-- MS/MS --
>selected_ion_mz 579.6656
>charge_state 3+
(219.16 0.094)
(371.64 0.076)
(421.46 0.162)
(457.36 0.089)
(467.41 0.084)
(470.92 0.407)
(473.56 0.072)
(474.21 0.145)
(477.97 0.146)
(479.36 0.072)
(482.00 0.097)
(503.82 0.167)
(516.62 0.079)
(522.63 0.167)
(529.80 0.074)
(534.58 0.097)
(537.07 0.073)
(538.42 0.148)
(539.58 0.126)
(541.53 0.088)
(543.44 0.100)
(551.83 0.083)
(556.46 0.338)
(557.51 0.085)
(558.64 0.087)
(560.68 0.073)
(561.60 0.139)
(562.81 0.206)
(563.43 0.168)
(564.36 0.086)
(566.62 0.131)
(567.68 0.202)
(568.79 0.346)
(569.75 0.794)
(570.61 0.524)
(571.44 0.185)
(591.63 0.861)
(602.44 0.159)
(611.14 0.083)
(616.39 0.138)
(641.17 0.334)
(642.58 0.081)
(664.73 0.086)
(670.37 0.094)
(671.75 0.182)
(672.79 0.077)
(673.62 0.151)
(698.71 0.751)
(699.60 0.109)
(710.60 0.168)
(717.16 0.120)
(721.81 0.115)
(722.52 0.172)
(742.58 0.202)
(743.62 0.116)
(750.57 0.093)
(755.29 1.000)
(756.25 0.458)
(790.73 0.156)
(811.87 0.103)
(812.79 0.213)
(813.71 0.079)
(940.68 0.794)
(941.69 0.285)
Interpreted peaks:
  742.58 y6
  371.64 y6 2+
  421.46 y7 2+ +V
  477.97 y8 2+ +I
  534.58 y9 2+ +I
  562.81 y10 2+ +G
  591.63 y11 2+ +G
  641.17 y12 2+ +V
  698.71 y13 2+ +D
  755.29 y14 2+ +I
  812.79 y15 2+ +D
  457.36 b4
  556.46 b5 +V
  670.37 b7 +GG
  664.73 b13 2+
  557.51 b5 isotope
  743.62 y6 isotope
Proposed sequence: LDIDVGGIIVPHVHPR
Confidence: 99%
Could also be: none close
Mods: none | Formula: C79H129N23O21 | Precursor error: +0.9 ppm | Explained intensity: 37% | Residues whose order the peaks leave open: P11-V13, H14-R16

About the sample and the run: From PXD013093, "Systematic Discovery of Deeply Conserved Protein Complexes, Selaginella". The biological source of the sample is Selaginella moellendorffii. The sample: run type: fraction series; material: green tissue; extract: native protein extract, size exclusion chromatography; fraction: SEC fraction 05. Digest: trypsin. Acquired on Orbitrap Fusion Lumos. Fragment masses are of low resolution, good to about 0.5 m/z.